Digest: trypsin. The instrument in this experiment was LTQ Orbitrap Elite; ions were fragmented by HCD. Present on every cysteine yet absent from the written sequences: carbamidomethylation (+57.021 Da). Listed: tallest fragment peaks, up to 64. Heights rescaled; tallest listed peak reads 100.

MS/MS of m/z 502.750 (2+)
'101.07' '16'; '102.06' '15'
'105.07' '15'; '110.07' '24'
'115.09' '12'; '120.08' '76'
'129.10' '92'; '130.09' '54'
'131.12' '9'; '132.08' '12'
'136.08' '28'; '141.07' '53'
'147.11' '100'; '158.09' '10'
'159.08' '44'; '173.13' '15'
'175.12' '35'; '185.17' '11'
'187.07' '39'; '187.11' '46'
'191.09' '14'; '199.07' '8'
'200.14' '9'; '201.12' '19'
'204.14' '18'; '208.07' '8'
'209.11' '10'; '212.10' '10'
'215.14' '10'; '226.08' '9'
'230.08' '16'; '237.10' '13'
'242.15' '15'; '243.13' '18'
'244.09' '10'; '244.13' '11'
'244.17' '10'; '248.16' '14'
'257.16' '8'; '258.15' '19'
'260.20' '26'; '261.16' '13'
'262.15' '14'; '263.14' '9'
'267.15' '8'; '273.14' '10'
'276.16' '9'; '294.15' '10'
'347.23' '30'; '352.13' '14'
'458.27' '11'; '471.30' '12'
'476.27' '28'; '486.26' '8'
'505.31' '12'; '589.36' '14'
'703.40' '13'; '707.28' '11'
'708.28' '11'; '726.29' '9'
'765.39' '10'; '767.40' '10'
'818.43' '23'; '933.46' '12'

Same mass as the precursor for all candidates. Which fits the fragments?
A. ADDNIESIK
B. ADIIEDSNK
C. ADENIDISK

A. How many b and y ions does each candidate match? 9 for A, 5 for B and 5 for C.

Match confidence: near certain
Identified fragments:
mz,ion
102.06,imm E
129.10,y1-H2O
130.09,y1-NH3
147.11,y1
159.08,a2
187.07,b2
260.20,y2
347.23,y3
458.27,y4-H2O
476.27,y4
589.36,y5
703.40,y6
818.43,y7
933.46,y8